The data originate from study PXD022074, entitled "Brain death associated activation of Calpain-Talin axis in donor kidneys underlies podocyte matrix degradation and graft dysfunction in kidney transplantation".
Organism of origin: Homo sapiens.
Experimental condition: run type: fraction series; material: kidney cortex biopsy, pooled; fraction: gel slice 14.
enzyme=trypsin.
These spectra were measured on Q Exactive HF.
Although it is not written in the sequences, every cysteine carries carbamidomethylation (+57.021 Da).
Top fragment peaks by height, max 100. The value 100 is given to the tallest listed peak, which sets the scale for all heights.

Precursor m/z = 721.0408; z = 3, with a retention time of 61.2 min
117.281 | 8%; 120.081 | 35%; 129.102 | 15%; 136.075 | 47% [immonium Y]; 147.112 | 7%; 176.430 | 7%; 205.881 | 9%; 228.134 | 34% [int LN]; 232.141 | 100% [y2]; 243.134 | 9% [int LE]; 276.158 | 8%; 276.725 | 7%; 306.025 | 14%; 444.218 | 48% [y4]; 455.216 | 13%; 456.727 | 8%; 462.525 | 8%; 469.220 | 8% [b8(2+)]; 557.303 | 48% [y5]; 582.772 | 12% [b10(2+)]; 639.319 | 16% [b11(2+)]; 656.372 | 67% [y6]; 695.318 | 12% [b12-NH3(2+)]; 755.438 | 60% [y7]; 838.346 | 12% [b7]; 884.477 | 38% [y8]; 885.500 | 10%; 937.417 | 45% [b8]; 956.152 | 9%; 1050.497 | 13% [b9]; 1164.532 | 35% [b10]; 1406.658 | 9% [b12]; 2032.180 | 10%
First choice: YGTMRDNVLNLEVVLPDGR
ID confidence: 99%
Mods: none
Mass error: +0.4 ppm
Explained intensity: 78%
Bond coverage: 10 of 18
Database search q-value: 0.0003
Source protein: Probable D-lactate dehydrogenase, mitochondrial (LDHD, Q86WU2)
Protein positions: 180-198
Species: Homo sapiens
Observed mass: 2160.101 Da